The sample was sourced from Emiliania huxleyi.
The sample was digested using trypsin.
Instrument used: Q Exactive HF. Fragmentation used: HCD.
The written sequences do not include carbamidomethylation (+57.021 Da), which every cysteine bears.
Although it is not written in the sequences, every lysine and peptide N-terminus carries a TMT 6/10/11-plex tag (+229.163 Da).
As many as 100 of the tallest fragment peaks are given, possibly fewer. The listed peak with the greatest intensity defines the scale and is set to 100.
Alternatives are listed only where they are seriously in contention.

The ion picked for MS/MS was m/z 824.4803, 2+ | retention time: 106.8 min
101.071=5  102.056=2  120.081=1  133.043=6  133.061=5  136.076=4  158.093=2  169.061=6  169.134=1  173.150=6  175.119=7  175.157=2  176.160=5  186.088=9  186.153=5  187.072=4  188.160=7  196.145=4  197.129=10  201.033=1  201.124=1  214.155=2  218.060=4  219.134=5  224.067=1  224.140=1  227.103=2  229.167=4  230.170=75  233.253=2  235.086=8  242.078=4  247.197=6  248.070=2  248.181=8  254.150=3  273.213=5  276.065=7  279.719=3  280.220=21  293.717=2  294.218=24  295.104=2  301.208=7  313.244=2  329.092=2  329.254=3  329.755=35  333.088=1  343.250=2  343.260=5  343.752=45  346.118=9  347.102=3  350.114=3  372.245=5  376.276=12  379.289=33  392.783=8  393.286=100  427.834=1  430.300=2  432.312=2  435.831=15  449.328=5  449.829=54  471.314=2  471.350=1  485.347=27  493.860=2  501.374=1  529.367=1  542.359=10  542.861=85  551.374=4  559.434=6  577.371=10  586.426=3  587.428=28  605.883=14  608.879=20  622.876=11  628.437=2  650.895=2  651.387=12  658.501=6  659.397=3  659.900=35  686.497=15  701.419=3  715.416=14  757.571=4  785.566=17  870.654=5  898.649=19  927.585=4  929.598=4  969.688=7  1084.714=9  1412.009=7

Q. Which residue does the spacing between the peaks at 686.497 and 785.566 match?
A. The distance between the peaks is 99.069, which fits the residue mass of valine (V), 99.068.

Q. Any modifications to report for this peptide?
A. Negative.

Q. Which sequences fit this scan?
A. {"KVVIADCGQIS": "99%"}

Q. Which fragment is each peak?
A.
* 101.071 = Imm-Q
* 133.043 = Imm-C(cam)
* 201.124 = y2-H2O
* 219.134 = y2
* 230.170 = whole tag
* 333.088 = DCG internal
* 346.118 = CGQ internal
* 347.102 = ADC internal
* 485.347 = b5 2+
* 542.861 = b6 2+
* 559.434 = a1
* 587.428 = b1
* 622.876 = b7 2+
* 651.387 = b8 2+
* 658.501 = a2
* 686.497 = b2
* 715.416 = b9 2+
* 757.571 = a3
* 785.566 = b3
* 870.654 = a4
* 898.649 = b4
* 969.688 = b5
* 1084.714 = b6

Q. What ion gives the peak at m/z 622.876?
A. m/z 622.876 corresponds to b7 2+, i.e. the first 7 residues (KVVIADC), charge 2+.